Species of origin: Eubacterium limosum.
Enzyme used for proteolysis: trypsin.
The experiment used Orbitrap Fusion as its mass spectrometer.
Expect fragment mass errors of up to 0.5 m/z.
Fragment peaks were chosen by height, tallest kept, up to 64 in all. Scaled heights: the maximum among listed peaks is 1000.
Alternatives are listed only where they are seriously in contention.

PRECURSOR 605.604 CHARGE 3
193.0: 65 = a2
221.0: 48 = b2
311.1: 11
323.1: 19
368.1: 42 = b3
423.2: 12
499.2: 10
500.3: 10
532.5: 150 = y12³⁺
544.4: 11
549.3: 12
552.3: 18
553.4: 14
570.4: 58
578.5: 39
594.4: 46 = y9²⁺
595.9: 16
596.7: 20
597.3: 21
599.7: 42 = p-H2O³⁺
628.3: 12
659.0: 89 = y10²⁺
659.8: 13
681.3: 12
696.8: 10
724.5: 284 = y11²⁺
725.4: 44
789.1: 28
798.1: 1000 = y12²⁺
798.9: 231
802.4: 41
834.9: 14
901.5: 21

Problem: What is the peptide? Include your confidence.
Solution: GYFMETYNKEEFEK (99%)

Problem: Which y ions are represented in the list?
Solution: y9, y10, y11 and y12.

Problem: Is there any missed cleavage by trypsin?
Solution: 1, located after K9.

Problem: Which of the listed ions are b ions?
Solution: b2 and b3.

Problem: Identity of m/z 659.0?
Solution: The ion observed at m/z 659.0 is y10²⁺. It represents the last 10 residues (ETYNKEEFEK), charge 2+.